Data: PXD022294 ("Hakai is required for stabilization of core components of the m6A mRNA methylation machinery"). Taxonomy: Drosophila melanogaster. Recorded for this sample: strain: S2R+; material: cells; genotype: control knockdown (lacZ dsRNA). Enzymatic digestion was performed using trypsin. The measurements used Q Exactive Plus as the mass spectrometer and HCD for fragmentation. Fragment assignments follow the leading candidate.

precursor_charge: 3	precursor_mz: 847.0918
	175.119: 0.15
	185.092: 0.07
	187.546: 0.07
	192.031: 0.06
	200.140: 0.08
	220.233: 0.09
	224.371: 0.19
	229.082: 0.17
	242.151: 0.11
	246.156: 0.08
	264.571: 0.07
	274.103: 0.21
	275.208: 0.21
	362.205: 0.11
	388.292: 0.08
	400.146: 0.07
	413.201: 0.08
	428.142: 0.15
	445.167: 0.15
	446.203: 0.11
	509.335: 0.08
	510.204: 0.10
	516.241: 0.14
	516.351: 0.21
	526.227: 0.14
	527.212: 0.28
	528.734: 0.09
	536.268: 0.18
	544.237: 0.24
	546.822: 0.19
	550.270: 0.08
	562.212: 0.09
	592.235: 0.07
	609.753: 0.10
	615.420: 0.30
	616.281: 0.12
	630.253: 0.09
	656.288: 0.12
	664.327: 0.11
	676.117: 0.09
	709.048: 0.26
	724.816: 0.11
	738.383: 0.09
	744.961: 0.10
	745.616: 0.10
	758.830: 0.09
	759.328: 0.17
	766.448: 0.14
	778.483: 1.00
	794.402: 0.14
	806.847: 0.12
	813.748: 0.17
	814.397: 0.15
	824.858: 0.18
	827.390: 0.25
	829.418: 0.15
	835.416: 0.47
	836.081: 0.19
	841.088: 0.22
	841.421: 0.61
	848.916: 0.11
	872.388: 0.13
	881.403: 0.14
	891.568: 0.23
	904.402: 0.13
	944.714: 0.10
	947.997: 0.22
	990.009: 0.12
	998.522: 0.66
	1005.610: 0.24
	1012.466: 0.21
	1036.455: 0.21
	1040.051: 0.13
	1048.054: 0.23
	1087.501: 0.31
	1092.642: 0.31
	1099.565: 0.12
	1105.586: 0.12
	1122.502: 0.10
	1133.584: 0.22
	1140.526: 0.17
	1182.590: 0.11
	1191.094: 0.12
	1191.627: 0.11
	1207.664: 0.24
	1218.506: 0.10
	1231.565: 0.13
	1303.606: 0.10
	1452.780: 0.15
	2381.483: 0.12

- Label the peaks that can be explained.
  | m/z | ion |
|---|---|
| 275.21 | y2 |
| 388.29 | y3 |
| 516.35 | y4 |
| 615.42 | y5 |
| 778.48 | y6 |
| 891.57 | y7 |
| 1005.61 | y8 |
| 1092.64 | y9 |
| 546.82 | y9 2+ |
| 1207.66 | y10 |
| 1452.78 | y13 |
| 948.00 | y17 2+ |
| 998.52 | y18 2+ |
| 1048.05 | y19 2+ |
| 1133.58 | y21 2+ |
| 1191.09 | y22 2+ |
| 794.40 | y22 3+ |
| 274.10 | b3 |
| 445.17 | b5 |
| 544.24 | b6 |
| 759.33 | b8 |
| 1087.50 | b11 |
| 1231.57 | b13 |
| 616.28 | b13 2+ |
| 824.86 | b17 2+ |
| 881.40 | b18 2+ |
| 1012.47 | b20 2+ |
| 990.01 | y18-NH3 2+ |
| 1182.59 | y22-NH3 2+ |
| 428.14 | b5-NH3 |
| 526.23 | b6-H2O |
| 527.21 | b6-NH3 |
| 758.83 | b16-H2O 2+ |
| 872.39 | b18-H2O 2+ |
| 516.24 | a6 |
| 841.09 | p-H2O 3+ |
| 841.42 | p-NH3 3+ |
| 200.14 | internal-KA |
| 242.15 | internal-QL |

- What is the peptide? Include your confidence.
  TGDGNVTNKAEGSTDSNIYVQLKK
Certainty: 0.99